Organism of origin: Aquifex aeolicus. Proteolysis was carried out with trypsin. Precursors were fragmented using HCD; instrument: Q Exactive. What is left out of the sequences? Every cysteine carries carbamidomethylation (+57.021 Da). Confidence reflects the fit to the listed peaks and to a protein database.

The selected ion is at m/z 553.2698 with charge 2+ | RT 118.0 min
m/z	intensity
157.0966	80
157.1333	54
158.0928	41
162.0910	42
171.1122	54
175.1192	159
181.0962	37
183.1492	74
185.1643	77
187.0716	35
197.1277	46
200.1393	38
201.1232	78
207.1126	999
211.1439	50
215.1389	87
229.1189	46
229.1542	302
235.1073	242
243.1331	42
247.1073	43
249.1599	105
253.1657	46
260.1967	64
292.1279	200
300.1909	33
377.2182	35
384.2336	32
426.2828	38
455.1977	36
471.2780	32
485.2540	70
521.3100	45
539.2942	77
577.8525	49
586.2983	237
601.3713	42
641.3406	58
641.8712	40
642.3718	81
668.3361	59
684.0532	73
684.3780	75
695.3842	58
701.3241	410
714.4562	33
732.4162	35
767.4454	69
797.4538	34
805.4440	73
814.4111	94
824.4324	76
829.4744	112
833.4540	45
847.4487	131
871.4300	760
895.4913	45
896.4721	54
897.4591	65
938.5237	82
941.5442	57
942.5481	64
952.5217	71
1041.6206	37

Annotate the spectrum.
175.1192 -> y1+ +R, 485.2540 -> y3+ +FY, 586.2983 -> y4+ +T, 701.3241 -> y5+ +D, 814.4111 -> y6+ +I, 871.4300 -> y7+ +G, 235.1073 -> b2+ +SF, 292.1279 -> b3+ +G, 158.0928 -> y1-NH3+, 207.1126 -> a2+, 171.1122 -> GI internal, 201.1232 -> ID-CO internal, 229.1189 -> ID internal

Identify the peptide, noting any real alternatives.
SFGIDTFYR - 99%

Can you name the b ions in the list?
b2 and b3.

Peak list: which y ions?
y1, y3, y4, y5, y6 and y7.

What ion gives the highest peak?
The signal at m/z 207.1126 is annotated a2+: the first 2 residues (SF), charge 1+, minus CO.